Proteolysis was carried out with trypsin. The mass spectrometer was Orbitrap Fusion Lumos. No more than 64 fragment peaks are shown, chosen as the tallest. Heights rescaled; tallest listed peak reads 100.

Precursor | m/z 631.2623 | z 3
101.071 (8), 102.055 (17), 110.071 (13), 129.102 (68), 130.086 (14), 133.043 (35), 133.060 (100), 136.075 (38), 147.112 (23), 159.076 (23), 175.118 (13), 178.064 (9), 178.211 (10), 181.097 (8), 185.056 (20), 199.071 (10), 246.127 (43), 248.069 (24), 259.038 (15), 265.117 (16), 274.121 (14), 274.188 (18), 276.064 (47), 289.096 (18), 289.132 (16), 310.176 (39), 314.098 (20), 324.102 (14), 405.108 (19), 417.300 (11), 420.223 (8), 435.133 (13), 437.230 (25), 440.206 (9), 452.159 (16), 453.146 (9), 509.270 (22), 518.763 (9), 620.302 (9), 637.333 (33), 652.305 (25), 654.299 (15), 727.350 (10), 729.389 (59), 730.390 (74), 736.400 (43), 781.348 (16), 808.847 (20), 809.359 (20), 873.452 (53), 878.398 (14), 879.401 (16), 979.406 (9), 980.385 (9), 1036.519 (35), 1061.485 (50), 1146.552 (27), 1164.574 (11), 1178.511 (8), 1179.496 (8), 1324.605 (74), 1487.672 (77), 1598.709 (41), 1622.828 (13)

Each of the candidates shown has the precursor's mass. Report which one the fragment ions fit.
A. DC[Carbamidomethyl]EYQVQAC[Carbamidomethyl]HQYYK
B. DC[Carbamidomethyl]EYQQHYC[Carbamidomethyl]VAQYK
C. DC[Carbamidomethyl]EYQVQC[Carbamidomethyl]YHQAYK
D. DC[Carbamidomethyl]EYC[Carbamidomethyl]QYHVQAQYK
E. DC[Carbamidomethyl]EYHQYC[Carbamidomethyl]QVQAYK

D
For the b and y ions, the match counts are 7 for A, 8 for B, 8 for C, 14 for D and 9 for E.

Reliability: near certain
Fragment ions: 101.07 is Imm-Q | 102.06 is Imm-E | 110.07 is Imm-H | 129.10 is y1-18 | 130.09 is y1-17 | 133.04 is Imm-C(cam) | 136.08 is Imm-Y | 147.11 is y1 | 248.07 is a2 | 276.06 is b2 | 289.10 is internal-C[Carbamidomethyl]Q | 310.18 is y2 | 324.10 is internal-YC[Carbamidomethyl] | 405.11 is b3 | 420.22 is y3-18 | 435.13 is internal-C[Carbamidomethyl]EY-18 | 437.23 is y7^2 | 452.16 is internal-YC[Carbamidomethyl]Q | 453.15 is internal-C[Carbamidomethyl]EY | 509.27 is y4 | 518.76 is y8^2 | 620.30 is y5-17 | 637.33 is y5 | 654.30 is y10-17^2 | 736.40 is y6 | 873.45 is y7 | 1036.52 is y8 | 1164.57 is y9 | 1324.61 is y10 | 1487.67 is y11 | 1598.71 is y12-18